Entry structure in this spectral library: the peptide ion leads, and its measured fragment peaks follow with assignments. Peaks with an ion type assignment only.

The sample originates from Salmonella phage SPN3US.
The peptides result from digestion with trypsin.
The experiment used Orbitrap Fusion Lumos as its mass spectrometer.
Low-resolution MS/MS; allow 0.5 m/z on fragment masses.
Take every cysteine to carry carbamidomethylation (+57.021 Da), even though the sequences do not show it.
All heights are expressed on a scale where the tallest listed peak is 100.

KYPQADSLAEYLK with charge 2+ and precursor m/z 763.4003
BEGIN PEAKS
129.20:69.5 y1-H2O
136.09:97.8 Imm-Y
147.10:39.6 y1
242.27:12.0 y2-H2O
260.23:25.6 y2
274.15:11.0 b2-H2O
292.25:13.9 b2
389.31:11.3 b3
423.27:10.9 y3
552.22:12.9 y4
617.90:100.0 y11^2+
699.52:41.1 y12^2+
754.29:34.9 p-H2O^2+
823.41:11.8 y7
1009.62:15.6 y9
1234.62:33.7 y11
1249.55:19.6 b11-NH3
END PEAKS
Confidence: very high